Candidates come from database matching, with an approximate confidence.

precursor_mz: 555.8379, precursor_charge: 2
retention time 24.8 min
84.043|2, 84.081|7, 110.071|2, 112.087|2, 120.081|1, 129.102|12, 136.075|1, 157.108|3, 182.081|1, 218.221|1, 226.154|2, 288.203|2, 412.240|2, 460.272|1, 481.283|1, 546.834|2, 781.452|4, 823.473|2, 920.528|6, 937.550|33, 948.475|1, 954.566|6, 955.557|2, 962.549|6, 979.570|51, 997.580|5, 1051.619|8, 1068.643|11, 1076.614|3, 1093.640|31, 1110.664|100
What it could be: {"RPKMPGRRL": 0.90}
Modifications: none; Calculated mass: 1109.6604 Da; Mass error: +0.8 ppm; Matched intensity: 58%; Cleavages seen: 3 of 8; Organism: Homo sapiens; Observed mass: 1109.661 Da
Fragment assignments:
84.043|2 = n/a, 84.081|7 = imm. K-NH3, 110.071|2 = n/a, 112.087|2 = imm. R-NH3, 120.081|1 = n/a, 129.102|12 = n/a, 136.075|1 = n/a, 157.108|3 = n/a, 182.081|1 = n/a, 218.221|1 = n/a, 226.154|2 = n/a, 288.203|2 = y2, 412.240|2 = b7(2+), 460.272|1 = n/a, 481.283|1 = b8-H2O(2+), 546.834|2 = precursor-H2O(2+), 781.452|4 = n/a, 823.473|2 = b7, 920.528|6 = n/a, 937.550|33 = n/a, 948.475|1 = n/a, 954.566|6 = y8, 955.557|2 = n/a, 962.549|6 = b8-NH3, 979.570|51 = b8, 997.580|5 = n/a, 1051.619|8 = n/a, 1068.643|11 = n/a, 1076.614|3 = n/a, 1093.640|31 = n/a, 1110.664|100 = precursor

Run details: Sample source (organism): Homo sapiens. Proteolytic digestion was not part of the sample preparation. Measured on orbitrap.